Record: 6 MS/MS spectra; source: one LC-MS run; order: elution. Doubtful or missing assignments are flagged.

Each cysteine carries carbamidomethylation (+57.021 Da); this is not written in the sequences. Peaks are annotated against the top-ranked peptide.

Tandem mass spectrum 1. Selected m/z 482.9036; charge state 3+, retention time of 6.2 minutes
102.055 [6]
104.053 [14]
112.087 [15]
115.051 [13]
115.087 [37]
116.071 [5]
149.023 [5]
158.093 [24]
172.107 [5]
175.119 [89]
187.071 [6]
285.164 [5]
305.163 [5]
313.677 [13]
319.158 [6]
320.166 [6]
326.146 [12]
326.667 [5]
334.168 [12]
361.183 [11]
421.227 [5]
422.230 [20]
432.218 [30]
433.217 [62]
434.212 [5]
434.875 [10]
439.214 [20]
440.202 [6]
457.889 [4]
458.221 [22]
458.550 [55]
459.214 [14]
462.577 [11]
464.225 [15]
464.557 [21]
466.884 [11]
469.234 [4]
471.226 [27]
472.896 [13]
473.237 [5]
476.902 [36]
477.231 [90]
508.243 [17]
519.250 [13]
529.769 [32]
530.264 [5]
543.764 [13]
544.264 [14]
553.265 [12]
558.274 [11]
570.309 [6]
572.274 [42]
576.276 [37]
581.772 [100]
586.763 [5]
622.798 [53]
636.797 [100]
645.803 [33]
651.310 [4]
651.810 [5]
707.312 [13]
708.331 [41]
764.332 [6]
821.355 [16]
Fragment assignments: 175.119 [y1 +R], 361.183 [y3 +GE], 432.218 [y4 +A], 519.250 [y5 +S], 576.276 [y6 +G], 707.312 [y7 +M], 764.332 [y8 +G], 821.355 [y9 +G], 553.265 [y12^2 +GGR[Methyl]], 581.772 [y13^2 +G], 115.051 [b2 +GG], 285.164 [b3 +R[Methyl]], 313.677 [b7^2], 508.243 [b12^2], 543.764 [b13^2 +A], 572.274 [b14^2 +G], 636.797 [b15^2 +E], 158.093 [y1-NH3], 544.264 [y12-H2O^2], 305.163 [b7-NH3^2], 476.902 [parent-H2O^3], 477.231 [parent-NH3^3], 187.071 [internal GE], 102.055 [immonium E], 104.053 [immonium M], 112.087 [immonium R-NH3]
Sequences that fit:
* GGR[Methyl]GGGR[Methyl]GGMGSAGER [0.85]
Modified residues: methylation on R3 and methylation on R7; Bond coverage: 12 of 15; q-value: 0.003; Taxon: Homo sapiens

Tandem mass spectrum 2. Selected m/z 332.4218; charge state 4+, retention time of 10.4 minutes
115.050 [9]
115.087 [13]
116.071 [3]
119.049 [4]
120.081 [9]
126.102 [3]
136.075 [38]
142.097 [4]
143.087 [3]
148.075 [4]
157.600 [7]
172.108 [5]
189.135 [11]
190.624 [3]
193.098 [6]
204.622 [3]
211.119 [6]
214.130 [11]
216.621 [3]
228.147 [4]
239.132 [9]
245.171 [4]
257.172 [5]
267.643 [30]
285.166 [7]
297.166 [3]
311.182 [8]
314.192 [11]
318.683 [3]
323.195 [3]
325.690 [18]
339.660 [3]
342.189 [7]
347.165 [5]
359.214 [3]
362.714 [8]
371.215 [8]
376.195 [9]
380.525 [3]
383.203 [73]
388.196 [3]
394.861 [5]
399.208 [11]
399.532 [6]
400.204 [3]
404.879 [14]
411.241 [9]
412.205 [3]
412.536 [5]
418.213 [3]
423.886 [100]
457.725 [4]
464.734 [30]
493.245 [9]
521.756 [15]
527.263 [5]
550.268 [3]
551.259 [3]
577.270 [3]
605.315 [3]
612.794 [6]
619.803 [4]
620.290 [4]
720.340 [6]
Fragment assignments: -
Sequences that fit: unknown

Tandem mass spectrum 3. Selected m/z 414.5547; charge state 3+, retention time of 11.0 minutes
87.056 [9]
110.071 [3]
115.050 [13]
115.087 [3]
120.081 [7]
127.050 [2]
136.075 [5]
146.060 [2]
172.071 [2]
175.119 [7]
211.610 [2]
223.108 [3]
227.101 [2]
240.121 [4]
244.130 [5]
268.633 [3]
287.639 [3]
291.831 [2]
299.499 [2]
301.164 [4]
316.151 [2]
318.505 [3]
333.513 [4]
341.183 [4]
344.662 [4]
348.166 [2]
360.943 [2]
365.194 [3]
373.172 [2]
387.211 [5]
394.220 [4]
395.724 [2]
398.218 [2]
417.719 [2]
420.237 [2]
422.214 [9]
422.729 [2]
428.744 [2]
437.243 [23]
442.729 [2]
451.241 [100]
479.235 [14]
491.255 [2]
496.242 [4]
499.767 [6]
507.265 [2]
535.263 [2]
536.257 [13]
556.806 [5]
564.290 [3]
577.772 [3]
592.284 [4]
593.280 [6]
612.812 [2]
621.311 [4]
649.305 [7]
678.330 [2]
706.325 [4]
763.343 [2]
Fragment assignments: 244.130 [y2 +PQ], 341.183 [y3 +P], 115.050 [b2 +GG], 387.211 [b8^2], 451.241 [b9^2 +Q], 499.767 [b10^2 +P], 227.101 [y2-NH3], 442.729 [b9-NH3^2], 491.255 [b10-NH3^2], 87.056 [a2], 120.081 [immonium F]
Sequences that fit:
* GGFGRGR[Dimethyl]GQPPQ [0.15]
* GGFGR[Dimethyl]GRGQPPQ [0.15]
The peaks do not settle the modification site.

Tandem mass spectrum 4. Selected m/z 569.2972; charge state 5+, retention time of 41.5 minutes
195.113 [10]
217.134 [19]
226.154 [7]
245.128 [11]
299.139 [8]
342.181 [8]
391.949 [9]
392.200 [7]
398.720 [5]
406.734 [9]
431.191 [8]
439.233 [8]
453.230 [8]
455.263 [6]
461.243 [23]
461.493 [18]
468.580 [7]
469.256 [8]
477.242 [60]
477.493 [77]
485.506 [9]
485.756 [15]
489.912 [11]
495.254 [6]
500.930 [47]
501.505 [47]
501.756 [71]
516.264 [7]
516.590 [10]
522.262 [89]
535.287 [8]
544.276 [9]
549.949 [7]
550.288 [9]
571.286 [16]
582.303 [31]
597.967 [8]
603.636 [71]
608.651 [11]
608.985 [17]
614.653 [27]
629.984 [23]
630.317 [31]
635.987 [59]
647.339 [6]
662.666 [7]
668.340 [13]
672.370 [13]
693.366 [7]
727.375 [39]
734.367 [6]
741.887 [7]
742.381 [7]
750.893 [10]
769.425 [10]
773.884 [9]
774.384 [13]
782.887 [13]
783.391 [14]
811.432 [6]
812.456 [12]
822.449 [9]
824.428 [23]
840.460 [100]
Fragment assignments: 734.367 [y15^2], 489.912 [y15^3], 782.887 [y16^2 +P], 522.262 [y16^3], 571.286 [y17^3 +F], 603.636 [y18^3 +P], 635.987 [y19^3 +P], 668.340 [y20^3 +P], 727.375 [b7], 840.460 [b8 +L], 469.256 [b9^2 +P], 750.893 [y16-CH4SO^2], 773.884 [y16-H2O^2], 774.384 [y16-NH3^2], 822.449 [b8-H2O], 342.181 [internal PPF], 431.191 [internal PEGF], 439.233 [internal PPPF], 455.263 [internal FLPP], 544.276 [internal PEGFL], 783.391 [y16^2 13C]
Sequences that fit:
* APKPEGFLPPPFPPPGGDR[Dimethyl]GRGGPGGM[Oxidation]R [0.15]
* APKPEGFLPPPFPPPGGDRGR[Dimethyl]GGPGGM[Oxidation]R [0.15]
The peaks do not settle the modification site.

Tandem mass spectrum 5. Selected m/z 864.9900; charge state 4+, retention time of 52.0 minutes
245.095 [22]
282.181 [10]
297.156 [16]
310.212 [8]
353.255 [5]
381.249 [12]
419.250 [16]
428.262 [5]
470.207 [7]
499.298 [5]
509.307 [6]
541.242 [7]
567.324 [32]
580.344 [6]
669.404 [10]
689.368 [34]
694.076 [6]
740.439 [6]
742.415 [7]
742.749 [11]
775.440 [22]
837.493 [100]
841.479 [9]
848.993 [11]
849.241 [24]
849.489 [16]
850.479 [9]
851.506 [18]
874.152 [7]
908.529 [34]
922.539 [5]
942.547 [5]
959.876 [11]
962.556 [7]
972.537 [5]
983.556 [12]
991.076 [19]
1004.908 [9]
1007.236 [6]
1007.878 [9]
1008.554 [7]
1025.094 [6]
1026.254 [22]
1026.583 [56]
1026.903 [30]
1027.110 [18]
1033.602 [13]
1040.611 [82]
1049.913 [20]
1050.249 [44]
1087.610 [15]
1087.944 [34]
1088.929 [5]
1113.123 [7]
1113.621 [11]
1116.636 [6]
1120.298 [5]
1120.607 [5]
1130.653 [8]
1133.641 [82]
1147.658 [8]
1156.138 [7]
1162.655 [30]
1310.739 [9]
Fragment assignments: 428.262 [y4], 499.298 [y5 +A], 669.404 [y7 +GL], 740.439 [y8 +A], 837.493 [y9 +P], 419.250 [y9^2], 908.529 [y10 +A], 1133.641 [y12 +PQ], 567.324 [y12^2], 689.368 [y14^2 +PM[Oxidation]], 959.876 [y31^3], 983.556 [y32^3 +A], 1007.236 [y33^3 +A], 1049.913 [y35^3 +AG], 1087.610 [y36^3 +L], 310.212 [b3 +VPL], 381.249 [b4 +A], 509.307 [b6 +GA], 580.344 [b7 +A], 962.556 [b22^2], 991.076 [b23^2 +G], 1040.611 [b24^2 +V], 694.076 [b24^3], 1162.655 [b26^2 +PM[Oxidation]], 775.440 [b26^3], 850.479 [b28^3 +PQ], 1310.739 [b29^2 +A], 874.152 [b29^3], 353.255 [a4], 848.993 [parent-CH4SO^4], 245.095 [internal PM[Oxidation]], 282.181 [internal PLA], 297.156 [internal PQA], 470.207 [internal PM[Oxidation]PQ], 541.242 [internal PM[Oxidation]PQA], 849.241 [parent-CH4SO^4 13C], 849.489 [parent-CH4SO^4 13C2], 1050.249 [y35^3 13C], 1087.944 [y36^3 13C]
Sequences that fit:
* VPLAGAAGGPGIGR[Dimethyl]AAGR[Dimethyl]GIPAGVPM[Oxidation]PQAPAGLAGPVR [0.30]

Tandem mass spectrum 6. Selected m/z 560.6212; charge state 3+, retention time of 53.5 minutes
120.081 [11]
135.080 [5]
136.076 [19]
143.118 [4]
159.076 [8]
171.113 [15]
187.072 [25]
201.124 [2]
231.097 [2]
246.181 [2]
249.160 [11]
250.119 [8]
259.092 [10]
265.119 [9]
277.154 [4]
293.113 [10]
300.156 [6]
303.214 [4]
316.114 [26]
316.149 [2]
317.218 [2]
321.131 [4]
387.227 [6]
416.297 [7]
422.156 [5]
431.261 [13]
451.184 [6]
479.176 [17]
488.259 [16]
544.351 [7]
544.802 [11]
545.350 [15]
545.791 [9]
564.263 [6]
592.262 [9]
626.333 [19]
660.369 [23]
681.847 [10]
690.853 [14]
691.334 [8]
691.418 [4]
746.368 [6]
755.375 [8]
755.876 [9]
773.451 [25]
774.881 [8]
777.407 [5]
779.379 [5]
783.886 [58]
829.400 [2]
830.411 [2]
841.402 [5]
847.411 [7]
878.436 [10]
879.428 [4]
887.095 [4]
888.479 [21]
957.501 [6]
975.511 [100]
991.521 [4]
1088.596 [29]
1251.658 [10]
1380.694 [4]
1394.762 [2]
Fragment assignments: 303.214 [y2 +RK], 416.297 [y3 +L], 660.369 [y5 +DQ[Deamidated]], 773.451 [y6 +L], 387.227 [y6^2], 888.479 [y7 +D], 975.511 [y8 +S], 488.259 [y8^2], 1088.596 [y9 +I], 544.802 [y9^2], 1251.658 [y10 +Y], 626.333 [y10^2], 1380.694 [y11 +E], 690.853 [y11^2], 755.375 [y12^2 +E], 783.886 [y13^2 +G], 171.113 [b2 +IG], 300.156 [b3 +E], 592.262 [b5 +EY], 957.501 [y8-H2O], 681.847 [y11-H2O^2], 746.368 [y12-H2O^2], 774.881 [y13-H2O^2], 143.118 [a2], 564.263 [a5], 159.076 [internal GE-CO], 187.072 [internal GE], 201.124 [internal IS], 231.097 [internal EE-CO], 249.160 [internal YI-CO], 259.092 [internal EE], 265.119 [internal EY-CO], 277.154 [internal YI], 293.113 [internal EY], 316.114 [internal GEE], 316.149 [internal ISD], 422.156 [internal EEY], 479.176 [internal GEEY], 136.076 [immonium Y], 755.876 [y12^2 13C]
Sequences that fit:
* IGEEYISDLDQ[Deamidated]LRK [0.98]
Modified residues: deamidation on Q11; Bond coverage: 11 of 13; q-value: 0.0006; Taxon: Oryctolagus cuniculus

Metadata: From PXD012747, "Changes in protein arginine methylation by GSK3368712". The sample is from Homo sapiens. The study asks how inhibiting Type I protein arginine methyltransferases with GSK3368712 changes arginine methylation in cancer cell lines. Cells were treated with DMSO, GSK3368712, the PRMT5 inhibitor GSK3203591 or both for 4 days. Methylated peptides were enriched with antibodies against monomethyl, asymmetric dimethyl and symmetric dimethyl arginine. The protease here was trypsin. Fragmentation technique: HCD.